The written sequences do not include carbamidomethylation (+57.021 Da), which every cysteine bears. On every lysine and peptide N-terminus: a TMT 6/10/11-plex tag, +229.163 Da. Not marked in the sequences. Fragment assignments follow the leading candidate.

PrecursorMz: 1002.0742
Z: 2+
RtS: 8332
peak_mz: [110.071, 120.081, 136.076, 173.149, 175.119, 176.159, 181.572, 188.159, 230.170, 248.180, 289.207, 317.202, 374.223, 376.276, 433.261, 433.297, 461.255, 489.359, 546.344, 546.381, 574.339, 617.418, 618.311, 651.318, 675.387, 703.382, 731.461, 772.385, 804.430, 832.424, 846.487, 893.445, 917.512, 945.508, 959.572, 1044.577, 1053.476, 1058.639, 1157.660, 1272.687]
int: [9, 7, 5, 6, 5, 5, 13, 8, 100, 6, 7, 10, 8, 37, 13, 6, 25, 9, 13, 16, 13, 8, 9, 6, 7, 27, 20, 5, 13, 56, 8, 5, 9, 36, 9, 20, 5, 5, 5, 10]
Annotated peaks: {"376.276": "y1 +K", "489.359": "y2 +L", "546.381": "y3 +G", "617.418": "y4 +A", "731.461": "y5 +N", "846.487": "y6 +D", "959.572": "y7 +L", "1058.639": "y8 +V", "317.202": "b1 +S", "374.223": "b2 +G", "461.255": "b3 +S", "574.339": "b4 +L", "703.382": "b5 +E", "832.424": "b6 +E", "945.508": "b7 +L", "1044.577": "b8 +V", "1157.660": "b9 +L", "1272.687": "b10 +D", "289.207": "a1", "433.261": "a3", "546.344": "a4", "675.387": "a5", "804.430": "a6", "917.512": "a7", "230.170": "tag ion"}
Top candidate: SGSLEELVLDNAGLK, probability 0.99
PTMs: only the fixed ones | Theoretical neutral mass: 2002.1352 Da | Error: -0.7 ppm | Share of listed intensity explained: 82% | Cleavages seen: 14 of 14 | Protein: Capping protein, Arp2/3 and myosin-I linker protein 3 (Carmil3, Q3UFQ8) | Position in protein: 242-256 | Species: Mus musculus | Order not shown by the fragments: none

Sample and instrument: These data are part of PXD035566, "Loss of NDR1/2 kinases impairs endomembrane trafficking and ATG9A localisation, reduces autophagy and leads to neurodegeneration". The material is from Mus musculus. Experimental condition: strain: C57BL/6J background; material: hippocampus; time: postnatal day 20; extract: total proteome (phospho-enrichment flow-through), high-pH reversed-phase fraction; tmt mix: 5 control and 5 Ndr1/2 double knockout hippocampi; fraction: high-pH fraction 4. The digesting enzyme was trypsin. Peptides were fragmented with HCD and the spectra were recorded on Orbitrap Eclipse.